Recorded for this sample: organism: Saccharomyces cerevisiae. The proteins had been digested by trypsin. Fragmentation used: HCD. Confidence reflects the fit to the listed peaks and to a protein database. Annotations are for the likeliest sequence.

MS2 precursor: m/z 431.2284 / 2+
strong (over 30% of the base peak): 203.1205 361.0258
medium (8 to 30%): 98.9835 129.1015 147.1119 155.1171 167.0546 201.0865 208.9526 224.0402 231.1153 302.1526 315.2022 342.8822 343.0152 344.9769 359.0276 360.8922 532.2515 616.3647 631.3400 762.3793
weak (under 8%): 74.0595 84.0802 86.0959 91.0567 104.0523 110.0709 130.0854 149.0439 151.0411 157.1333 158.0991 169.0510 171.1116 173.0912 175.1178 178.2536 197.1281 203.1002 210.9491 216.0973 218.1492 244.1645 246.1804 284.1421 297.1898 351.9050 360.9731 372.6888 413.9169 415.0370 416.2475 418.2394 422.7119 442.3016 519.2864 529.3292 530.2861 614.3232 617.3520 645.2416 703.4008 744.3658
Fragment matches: y1 +K = 147.1119, y2 +A = 218.1492, y3 +P = 315.2022, y4 +T = 416.2475, y5 +N = 530.2861, y6 +T = 631.3400, y7 +M = 762.3793, b2 +VM = 231.1153, y1-18 = 129.1015, y1-17 = 130.0854, y3-18 = 297.1898, y7-18 = 744.3658, y7-18^2 = 372.6888, a2 = 203.1205, precursor-17^2 = 422.7119, imm T = 74.0595, imm K-17 = 84.0802, imm M = 104.0523
Possible sequences:
1. VMTNTPAK (firm)
Elemental formula: C36H64N10O12S; Error: -0.4 ppm